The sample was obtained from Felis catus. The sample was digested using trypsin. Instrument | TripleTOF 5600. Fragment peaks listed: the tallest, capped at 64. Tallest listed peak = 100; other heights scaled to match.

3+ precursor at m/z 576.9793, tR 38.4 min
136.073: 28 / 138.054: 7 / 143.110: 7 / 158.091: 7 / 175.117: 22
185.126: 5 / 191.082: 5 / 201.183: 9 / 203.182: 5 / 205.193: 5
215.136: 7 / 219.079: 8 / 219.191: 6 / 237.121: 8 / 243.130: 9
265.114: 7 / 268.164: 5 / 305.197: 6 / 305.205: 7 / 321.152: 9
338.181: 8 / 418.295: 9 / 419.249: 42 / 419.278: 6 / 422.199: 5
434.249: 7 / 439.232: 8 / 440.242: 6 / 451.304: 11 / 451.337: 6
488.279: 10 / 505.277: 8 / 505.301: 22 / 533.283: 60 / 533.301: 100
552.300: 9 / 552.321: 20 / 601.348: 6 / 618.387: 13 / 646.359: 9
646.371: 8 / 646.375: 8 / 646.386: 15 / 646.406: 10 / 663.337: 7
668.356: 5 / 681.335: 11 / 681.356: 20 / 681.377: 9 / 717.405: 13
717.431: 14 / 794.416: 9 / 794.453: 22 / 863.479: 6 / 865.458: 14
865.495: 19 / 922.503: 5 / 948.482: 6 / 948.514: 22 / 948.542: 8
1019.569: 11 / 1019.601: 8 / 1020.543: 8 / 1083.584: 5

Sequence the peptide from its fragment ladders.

Precursor record: m/z 576.9793 | charge 3+ | neutral mass 1727.916 Da.

Reading from the C-terminal end, the y series starts at water plus a proton (19.018):
y1 175.117: +156.099 = R
y2 338.181: +163.064 = Y
y3 439.232: +101.051 = T
y4 552.321: +113.089 = L/I
y5 681.356: +129.035 = E
y6 794.453: +113.097 = L/I
y7 865.495: +71.042 = A
Going from the last y ion to the whole peptide (MH+): 863.43 = a stretch of undetermined residues

b ions: N-terminus first, starting mass one proton (1.007):
b1 419.249: +418.242 = N with the terminal +304.21
b2 533.301: +114.052 = N
b3 646.386: +113.085 = L/I
b4 717.431: +71.045 = A

Across the two ladders, b 717.431 to the complement of y 865.495: 147.00 = M(+15.99)

The peptide assignment is (+304.21)-NNIAM(+15.99)ALELTYR, for which the calculated mass is 1727.918 Da. The mass differences alone cannot distinguish L from I.

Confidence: 99%
Fragment ions: imm. Y = 136.073, y1-NH3 = 158.091, y1 = 175.117, int(AM(+15.99)) = 219.079, y2-NH3 = 321.152, y2 = 338.181, b1 = 419.249, y3-NH3 = 422.199, y3 = 439.232, a2 = 505.301, y9-H2O(2+) = 533.283, b2 = 533.301, y4 = 552.321, a3 = 618.387, b3 = 646.386, y5-H2O = 663.337, y5 = 681.356, b4 = 717.431, y6 = 794.453, y7 = 865.495, y8-CH4SO = 948.514